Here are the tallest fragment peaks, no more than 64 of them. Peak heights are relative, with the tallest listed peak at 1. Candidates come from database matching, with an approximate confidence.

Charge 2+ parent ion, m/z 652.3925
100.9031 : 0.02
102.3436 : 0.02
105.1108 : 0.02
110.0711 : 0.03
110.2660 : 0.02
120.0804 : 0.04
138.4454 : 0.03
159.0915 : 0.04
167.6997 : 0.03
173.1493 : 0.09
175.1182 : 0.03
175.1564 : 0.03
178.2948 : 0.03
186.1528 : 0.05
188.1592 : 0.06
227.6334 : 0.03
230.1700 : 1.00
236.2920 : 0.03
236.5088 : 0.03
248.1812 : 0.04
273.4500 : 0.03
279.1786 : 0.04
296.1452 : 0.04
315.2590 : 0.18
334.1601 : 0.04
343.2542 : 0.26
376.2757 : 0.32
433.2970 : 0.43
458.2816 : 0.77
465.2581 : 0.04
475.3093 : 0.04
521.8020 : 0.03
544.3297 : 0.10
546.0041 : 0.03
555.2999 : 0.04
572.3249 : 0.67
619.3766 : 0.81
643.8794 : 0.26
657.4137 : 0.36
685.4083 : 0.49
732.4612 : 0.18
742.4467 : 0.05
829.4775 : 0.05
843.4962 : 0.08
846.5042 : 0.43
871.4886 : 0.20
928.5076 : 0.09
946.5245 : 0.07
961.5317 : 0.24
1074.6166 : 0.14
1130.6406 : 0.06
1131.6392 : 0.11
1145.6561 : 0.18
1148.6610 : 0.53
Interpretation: [+229.1629]-LDNIWGK[+229.1629]
Confidence: almost certain
Lower-ranked matches: nothing close
PTMs: a TMT 6/10/11-plex tag on the N-terminus and a TMT 6/10/11-plex tag on K7
Elemental formula: C55[13C]8H100N12[15N]2O15
Precursor error: +0.2 ppm
Observed mass: 1302.770 Da
Order taken from the database: none
Ions assigned: y1 376.2757; y2 433.2970; y3 619.3766; y4 732.4612; y5 846.5042; y6 961.5317; b1 343.2542; b2 458.2816; b3 572.3249; b4 685.4083; b5 871.4886; b6 928.5076; y5-NH3 829.4775; b3-NH3 555.2999; a1 315.2590; a3 544.3297; a4 657.4137; a5 843.4962; parent-NH3^2 643.8794; imm. W 159.0915; intact tag 230.1700

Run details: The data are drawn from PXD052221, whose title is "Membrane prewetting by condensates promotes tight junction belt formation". Taxonomy: Canis lupus familiaris. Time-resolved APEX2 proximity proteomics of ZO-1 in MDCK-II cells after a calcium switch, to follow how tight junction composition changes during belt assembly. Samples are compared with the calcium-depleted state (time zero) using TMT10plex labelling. Conditions of this sample: strain: MDCK-II. The enzyme used for digestion was trypsin. Spectra from Orbitrap Fusion Lumos.